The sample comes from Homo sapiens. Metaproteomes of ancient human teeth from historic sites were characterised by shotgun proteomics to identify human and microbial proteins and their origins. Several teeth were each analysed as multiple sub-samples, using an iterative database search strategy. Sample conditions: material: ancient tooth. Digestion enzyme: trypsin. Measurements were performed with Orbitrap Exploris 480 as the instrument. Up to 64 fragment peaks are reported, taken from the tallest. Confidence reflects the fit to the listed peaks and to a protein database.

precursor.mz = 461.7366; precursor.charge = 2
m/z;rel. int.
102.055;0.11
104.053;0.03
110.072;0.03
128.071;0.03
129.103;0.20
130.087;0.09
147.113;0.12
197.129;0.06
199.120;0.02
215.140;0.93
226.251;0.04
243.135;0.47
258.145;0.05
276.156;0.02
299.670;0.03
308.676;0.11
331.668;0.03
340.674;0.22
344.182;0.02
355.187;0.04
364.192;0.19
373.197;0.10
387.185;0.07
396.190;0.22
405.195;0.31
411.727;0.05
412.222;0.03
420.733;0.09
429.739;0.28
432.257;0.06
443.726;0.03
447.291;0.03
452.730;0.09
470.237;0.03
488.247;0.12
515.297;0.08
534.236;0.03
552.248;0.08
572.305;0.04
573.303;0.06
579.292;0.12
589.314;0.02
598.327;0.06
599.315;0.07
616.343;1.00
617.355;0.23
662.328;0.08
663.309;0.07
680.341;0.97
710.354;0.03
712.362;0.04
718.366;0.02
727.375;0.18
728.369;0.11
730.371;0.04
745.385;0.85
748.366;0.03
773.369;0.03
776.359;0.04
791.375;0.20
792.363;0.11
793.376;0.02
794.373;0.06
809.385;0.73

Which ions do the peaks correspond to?
102.055  imm E
104.053  imm M
129.103  y1-18
130.087  y1-17
147.113  y1
215.140  a2
243.135  b2
258.145  y2-18
276.156  y2
308.676  y5-64(2+)
331.668  y5-18(2+)
340.674  y5(2+)
344.182  b3
373.197  y6-64(2+)
396.190  y6-18(2+)
405.195  y6(2+)
429.739  parent-64(2+)
432.257  y3
452.730  parent-18(2+)
515.297  y4-64
534.236  int(ETM[Oxidation]R)
579.292  y4
616.343  y5-64
662.328  y5-18
663.309  y5-17
680.341  y5
712.362  b6-64
745.385  y6-64
748.366  a6
776.359  b6
791.375  y6-18
792.363  y6-17
809.385  y6

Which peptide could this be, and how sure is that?
IETM[Oxidation]REK, secure, 99%

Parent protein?
Albumin (ALB, P02769, Bos taurus), residues 205 to 211.

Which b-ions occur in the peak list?
b2, b3 and b6.